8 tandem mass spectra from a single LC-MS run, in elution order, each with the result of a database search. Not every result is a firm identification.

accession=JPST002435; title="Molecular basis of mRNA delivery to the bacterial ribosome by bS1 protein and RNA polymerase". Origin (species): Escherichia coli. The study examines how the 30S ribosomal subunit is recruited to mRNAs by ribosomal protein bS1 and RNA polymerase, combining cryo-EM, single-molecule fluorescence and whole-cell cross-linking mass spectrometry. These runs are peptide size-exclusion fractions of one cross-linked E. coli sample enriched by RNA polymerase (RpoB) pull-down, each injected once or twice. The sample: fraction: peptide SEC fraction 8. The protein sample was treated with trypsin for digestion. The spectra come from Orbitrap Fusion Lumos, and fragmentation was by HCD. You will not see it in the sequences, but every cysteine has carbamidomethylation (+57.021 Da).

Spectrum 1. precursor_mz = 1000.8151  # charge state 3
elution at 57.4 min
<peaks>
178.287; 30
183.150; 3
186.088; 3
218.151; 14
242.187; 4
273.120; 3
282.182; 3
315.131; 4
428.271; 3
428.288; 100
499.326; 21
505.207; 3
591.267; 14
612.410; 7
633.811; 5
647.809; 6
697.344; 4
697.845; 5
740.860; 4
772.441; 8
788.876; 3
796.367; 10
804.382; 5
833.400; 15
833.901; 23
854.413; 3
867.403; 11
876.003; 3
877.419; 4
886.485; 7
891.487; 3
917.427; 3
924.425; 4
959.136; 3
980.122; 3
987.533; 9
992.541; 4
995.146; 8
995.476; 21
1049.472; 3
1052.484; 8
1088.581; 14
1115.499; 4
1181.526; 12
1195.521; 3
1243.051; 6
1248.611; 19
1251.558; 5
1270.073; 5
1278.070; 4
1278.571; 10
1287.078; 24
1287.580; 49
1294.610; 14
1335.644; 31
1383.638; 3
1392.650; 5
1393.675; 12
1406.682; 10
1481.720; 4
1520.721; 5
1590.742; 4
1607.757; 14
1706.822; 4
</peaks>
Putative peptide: none found

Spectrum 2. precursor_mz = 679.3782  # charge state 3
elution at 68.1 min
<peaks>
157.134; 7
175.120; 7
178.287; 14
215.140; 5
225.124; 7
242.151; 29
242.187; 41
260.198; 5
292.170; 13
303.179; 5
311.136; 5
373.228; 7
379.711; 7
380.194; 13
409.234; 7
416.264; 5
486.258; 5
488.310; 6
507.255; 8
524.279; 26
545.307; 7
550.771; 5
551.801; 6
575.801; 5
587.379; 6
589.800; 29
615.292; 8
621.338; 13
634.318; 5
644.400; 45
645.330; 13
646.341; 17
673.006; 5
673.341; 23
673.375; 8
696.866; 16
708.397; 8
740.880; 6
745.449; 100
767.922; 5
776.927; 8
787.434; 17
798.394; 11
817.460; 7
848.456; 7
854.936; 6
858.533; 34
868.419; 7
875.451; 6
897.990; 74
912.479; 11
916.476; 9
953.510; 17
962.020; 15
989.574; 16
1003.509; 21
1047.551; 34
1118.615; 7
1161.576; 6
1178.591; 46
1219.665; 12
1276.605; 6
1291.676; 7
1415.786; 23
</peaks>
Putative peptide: IQVE[Methyl]HPVTEMITGVDLIK (prob. 0.90)
Mods: methylation on E4
Error: +5.1 ppm
Explained intensity: 74%
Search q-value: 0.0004
Labelled peaks: y7 745.449, y16(2+) 897.990, b10 1178.591, y6 644.400, y2-H2O 242.187, b9 1047.551, y8 858.533, b10(2+) 589.800, b2 242.151, b9(2+) 524.279, y13 1415.786, b11(2+) 646.341, y17-NH3(2+) 953.510, b12(2+) 696.866, y9 989.574, y17(2+) 962.020, b5 621.338, int(VE[Methyl]H) 380.194, y11 1219.665, y14(2+) 776.927, precursor-H2O(3+) 673.375, y13(2+) 708.397, b2-NH3 225.124, b7(2+) 409.234, y7(2+) 373.228, y10 1118.615, b7 817.460, b11 1291.676, y15(2+) 848.456, y5 587.379, y4 488.310, b10-NH3 1161.576, y14-H2O(2+) 767.922, int(IT) 215.140, y2 260.198

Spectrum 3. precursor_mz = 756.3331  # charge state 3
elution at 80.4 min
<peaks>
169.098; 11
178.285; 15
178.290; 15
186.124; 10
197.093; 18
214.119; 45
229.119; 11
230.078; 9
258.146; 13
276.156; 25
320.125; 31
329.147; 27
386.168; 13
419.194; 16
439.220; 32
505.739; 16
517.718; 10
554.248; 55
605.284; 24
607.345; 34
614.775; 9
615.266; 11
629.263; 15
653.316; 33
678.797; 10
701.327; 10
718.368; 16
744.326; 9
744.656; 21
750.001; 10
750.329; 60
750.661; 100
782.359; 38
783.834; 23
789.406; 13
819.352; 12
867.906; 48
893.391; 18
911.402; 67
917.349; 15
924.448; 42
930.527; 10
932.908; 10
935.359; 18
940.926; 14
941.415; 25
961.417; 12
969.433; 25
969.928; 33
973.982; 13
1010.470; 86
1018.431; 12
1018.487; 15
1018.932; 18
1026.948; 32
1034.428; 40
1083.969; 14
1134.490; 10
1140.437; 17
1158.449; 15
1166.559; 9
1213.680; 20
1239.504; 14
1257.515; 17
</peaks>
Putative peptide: unknown

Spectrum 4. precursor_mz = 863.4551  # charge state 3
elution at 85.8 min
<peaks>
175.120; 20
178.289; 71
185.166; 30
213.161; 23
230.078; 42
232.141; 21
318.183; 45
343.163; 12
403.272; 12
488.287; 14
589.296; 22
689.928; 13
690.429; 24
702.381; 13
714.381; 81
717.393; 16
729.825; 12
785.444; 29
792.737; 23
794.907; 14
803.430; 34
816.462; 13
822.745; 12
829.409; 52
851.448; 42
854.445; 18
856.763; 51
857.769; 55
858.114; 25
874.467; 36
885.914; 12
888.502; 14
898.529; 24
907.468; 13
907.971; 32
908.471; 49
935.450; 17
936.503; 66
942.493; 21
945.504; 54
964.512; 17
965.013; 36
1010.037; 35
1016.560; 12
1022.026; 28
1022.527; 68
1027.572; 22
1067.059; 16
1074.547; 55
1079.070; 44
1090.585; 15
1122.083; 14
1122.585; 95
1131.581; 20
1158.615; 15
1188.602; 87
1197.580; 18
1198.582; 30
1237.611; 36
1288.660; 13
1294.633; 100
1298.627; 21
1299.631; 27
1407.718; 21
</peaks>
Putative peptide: not identified

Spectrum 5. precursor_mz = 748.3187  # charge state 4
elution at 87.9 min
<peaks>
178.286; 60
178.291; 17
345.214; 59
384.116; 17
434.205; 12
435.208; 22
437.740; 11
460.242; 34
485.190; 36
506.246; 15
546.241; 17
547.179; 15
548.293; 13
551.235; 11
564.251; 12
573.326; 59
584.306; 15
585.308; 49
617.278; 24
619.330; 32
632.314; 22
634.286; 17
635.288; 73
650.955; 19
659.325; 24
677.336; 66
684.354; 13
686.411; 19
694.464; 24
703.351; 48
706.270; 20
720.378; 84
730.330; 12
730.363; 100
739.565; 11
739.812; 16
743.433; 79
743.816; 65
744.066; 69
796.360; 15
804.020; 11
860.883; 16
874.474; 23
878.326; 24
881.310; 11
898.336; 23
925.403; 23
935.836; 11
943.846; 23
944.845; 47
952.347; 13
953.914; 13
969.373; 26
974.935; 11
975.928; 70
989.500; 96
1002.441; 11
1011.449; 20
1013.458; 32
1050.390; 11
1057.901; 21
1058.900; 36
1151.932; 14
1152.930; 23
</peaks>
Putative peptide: GGDGNYGYNAATEEYGNMIDMGILDPTK, carrying an aluminium ion in place of three protons (+23.958 Da) at an undetermined site (prob. 0.40)
Labelled peaks: y7 743.433, y17(2+) 975.928, precursor-NH3(4+) 744.066, precursor-H2O(4+) 743.816, y5 573.326, y3 345.214, y4 460.242, y9 1013.458, b10 969.373, b9 898.336, y16(2+) 925.403, y8 874.474, y18(2+) 1011.449, y6 686.411, b5-NH3 384.116, y15(2+) 860.883, y14(2+) 796.360, b6-NH3 547.179, b10-NH3 952.347, b9-NH3 881.310, y18-H2O(2+) 1002.441, y8(2+) 437.740

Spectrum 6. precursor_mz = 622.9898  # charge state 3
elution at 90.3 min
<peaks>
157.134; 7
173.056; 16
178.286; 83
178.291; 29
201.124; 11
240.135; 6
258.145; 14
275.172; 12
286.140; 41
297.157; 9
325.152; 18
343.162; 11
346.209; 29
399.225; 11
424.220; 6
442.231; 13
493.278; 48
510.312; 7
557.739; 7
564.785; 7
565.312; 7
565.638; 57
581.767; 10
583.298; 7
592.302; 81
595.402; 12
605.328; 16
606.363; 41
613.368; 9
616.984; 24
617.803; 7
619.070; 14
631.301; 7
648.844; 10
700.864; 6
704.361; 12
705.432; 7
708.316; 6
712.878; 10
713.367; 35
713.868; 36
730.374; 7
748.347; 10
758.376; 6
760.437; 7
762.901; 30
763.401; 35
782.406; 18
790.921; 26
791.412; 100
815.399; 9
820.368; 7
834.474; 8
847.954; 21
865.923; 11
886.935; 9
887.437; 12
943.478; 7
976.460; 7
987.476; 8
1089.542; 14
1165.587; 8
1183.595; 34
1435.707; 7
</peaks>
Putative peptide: GDLGVEIPVEEVIFAQK and an aluminium ion in place of three protons (+23.958 Da), position not fixed by the fragments (prob. 0.90)
Labelled peaks: y14(2+) 791.412, y10(2+) 592.302, y15(3+) 565.638, y4 493.278, y5 606.363, b3 286.140, y12(2+) iso1 713.868, y12(2+) 713.367, b8-H2O 763.401, y10 1183.595, y13(2+) 762.901, y3 346.209, precursor-H2O(3+) 616.984, y15(2+) 847.954, y14-H2O(2+) 782.406, b4-H2O 325.152, b2 173.056, a3 258.145, b5 442.231, y12-H2O(2+) 704.361, y2 275.172, b4 343.162, int(LGVE) 399.225, y11(2+) 648.844, y8 987.476, y10-H2O 1165.587, y6 705.432, y10-H2O(2+) 583.298, b5-H2O 424.220

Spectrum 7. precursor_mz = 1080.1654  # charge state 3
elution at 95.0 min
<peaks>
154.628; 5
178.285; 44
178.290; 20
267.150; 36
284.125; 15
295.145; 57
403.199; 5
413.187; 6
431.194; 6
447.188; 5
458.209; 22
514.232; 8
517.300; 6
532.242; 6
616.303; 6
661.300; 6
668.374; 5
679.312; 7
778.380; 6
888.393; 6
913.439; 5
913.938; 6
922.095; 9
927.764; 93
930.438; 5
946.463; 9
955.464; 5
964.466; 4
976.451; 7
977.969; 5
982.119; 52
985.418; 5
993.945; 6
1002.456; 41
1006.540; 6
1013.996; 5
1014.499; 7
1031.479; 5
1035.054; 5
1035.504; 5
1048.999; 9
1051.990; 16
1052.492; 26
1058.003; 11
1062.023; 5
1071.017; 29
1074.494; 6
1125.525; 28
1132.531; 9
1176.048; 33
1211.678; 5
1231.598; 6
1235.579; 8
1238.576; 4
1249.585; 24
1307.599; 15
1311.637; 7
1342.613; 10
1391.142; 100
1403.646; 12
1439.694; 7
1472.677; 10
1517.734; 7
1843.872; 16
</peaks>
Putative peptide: FFYPADFTFVCPTELGDVADHYEELQK (prob. 0.99)
Mods: only the fixed ones
Error: +3.2 ppm
Explained intensity: 71%
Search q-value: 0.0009
Labelled peaks: y24(2+) 1391.142, y24(3+) 927.764, b2 295.145, y25(3+) 982.119, y17(2+) 1002.456, a2 267.150, y20(2+) 1176.048, y19(2+) 1125.525, y18(2+) iso1 1052.492, y21(2+) 1249.585, b3 458.209, y18(2+) 1051.990, y16 1843.872, int(PAD) 284.125, y12 1403.646, y23(2+) 1342.613, y25(2+) 1472.677, y9 1132.531, y7 946.463, b10 1235.579, int(PADFTF) 679.312, y16-H2O(2+) iso1 913.938, y4 517.300, int(PADF) 431.194, b7 888.393, y10(2+) 616.303, precursor-NH3(3+) 1074.494, y10 1231.598, int(PADFT) 532.242, y17-NH3(2+) 993.945, y16-H2O(2+) 913.439, int(YPAD) 447.188

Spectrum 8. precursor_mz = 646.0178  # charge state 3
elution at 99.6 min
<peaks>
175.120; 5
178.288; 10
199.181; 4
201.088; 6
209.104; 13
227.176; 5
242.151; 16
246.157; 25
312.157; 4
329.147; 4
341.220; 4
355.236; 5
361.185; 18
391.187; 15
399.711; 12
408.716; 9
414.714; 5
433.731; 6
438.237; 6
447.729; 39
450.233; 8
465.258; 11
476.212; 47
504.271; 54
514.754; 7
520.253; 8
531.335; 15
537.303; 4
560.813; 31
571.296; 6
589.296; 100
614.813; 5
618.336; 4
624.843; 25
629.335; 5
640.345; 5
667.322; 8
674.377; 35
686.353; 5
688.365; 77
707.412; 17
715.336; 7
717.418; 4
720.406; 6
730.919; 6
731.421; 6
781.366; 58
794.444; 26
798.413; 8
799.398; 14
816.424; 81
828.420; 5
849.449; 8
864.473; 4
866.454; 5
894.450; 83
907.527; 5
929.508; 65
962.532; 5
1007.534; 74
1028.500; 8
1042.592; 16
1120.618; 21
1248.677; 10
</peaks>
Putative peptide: AHPDVFNILLQVLDD[Methyl]GR (prob. 0.50); else AHPDVFNILLQVLDDGR[Methyl] (prob. 0.30)
Labelled peaks (best match): y5 589.296, b8 894.450, y7 816.424, y6 688.365, b9 1007.534, y8 929.508, b7 781.366, b9(2+) 504.271, y4 476.212, b8(2+) 447.729, b12(2+) 674.377, b10(2+) 560.813, b11(2+) 624.843, b10 1120.618, y3 361.185, y9 1042.592, int(LQ) 242.151, b7(2+) 391.187, y7-NH3 799.398, b2 209.104, y7-H2O(2+) 399.711, y8(2+) 465.258, b11 1248.677, y7(2+) 408.716, b6 667.322, b5 520.253, y7-H2O 798.413, b13(2+) iso1 731.421, b13(2+) 730.919, y1 175.120, int(PDVFNI) 686.353, a8 866.454, int(IL) 227.176, precursor-NH3(3+) 640.345, int(LLQ) 355.236, int(NIL) 341.220, y15(2+) 864.473, int(IL-CO) 199.181, int(PDV) 312.157